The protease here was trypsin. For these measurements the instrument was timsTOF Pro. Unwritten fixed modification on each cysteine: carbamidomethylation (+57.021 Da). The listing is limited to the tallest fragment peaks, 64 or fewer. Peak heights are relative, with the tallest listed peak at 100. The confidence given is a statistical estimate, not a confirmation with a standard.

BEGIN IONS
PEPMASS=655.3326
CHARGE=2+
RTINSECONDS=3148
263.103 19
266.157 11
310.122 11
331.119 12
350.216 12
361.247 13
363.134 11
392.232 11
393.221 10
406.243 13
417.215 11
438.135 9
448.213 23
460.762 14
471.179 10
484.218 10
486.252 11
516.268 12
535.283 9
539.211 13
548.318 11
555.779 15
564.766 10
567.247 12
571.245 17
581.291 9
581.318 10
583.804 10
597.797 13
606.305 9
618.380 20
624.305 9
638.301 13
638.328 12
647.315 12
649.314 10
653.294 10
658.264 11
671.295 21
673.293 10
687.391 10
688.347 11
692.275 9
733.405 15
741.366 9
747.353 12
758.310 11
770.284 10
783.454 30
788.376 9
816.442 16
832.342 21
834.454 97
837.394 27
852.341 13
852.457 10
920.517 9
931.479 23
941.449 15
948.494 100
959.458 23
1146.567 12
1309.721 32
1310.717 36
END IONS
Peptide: FDVNTDGTVTLK
Est. probability: 99%
Close rivals: -
Modifications: none | Molecular formula: C57H92N14O21 | Matched intensity: 32% | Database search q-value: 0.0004 | Neutral mass: 1308.651 Da | Residues the ladder does not order: F1-D2, G7-V9, T10-K12
Assignments: 948.49 y_9, 834.45 y_8, 931.48 y_9-NH3, 832.34 b_8-H2O, 618.38 y_6, 263.10 b_2, 816.44 y_8-H2O, 733.41 y_7, 361.25 y_3, 692.28 b_6